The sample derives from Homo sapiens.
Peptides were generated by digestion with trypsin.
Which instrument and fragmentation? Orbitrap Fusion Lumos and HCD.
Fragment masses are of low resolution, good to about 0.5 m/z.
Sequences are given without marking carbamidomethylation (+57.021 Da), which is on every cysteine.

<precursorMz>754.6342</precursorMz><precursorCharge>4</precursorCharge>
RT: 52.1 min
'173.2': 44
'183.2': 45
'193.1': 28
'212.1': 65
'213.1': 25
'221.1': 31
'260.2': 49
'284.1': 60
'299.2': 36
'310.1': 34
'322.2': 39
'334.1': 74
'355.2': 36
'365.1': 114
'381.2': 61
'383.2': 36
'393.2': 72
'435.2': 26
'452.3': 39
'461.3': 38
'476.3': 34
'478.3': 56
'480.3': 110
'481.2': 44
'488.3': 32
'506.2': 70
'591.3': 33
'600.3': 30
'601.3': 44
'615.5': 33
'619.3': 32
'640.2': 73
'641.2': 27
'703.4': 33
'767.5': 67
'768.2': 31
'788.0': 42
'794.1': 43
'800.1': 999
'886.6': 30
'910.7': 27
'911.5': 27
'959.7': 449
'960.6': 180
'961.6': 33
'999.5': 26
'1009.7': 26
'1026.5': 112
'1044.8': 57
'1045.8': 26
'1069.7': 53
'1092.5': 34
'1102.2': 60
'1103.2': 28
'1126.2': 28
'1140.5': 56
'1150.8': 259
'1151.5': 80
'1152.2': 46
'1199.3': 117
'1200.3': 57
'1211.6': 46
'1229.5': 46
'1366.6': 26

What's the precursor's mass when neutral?
A neutral mass of 3014.508 Da follows from (m/z − 1.00728) × 4.

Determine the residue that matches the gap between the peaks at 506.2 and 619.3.
The gap is 113.1, which matches leucine or isoleucine (L/I), residue mass 113.1.

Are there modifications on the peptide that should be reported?
No, nothing to report.

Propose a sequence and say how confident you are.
{"ATGYILPPDAVPFVHAHHCNDVQSELK": "90%"}

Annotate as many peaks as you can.
b2 = 173.2 | b3-H2O = 212.1 | y2 = 260.2 | a4 = 365.1 | b4 = 393.2 | y4 = 476.3 | b5-H2O = 488.3 | b5 = 506.2 | b6-H2O = 601.3 | b6 = 619.3 | y6 = 703.4 | y13(2+) = 788.0 | y21(3+) = 800.1 | y16(2+) = 959.7 | b10 = 999.5 | y18(2+) = 1044.8 | y9 = 1092.5 | y19(2+) = 1102.2 | y20(2+) = 1150.8 | y21(2+) = 1199.3 | y10-H2O = 1211.6 | y10 = 1229.5 | y11 = 1366.6

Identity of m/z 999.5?
It is b10 at m/z 999.5: the first 10 residues (ATGYILPPDA), charge 1+.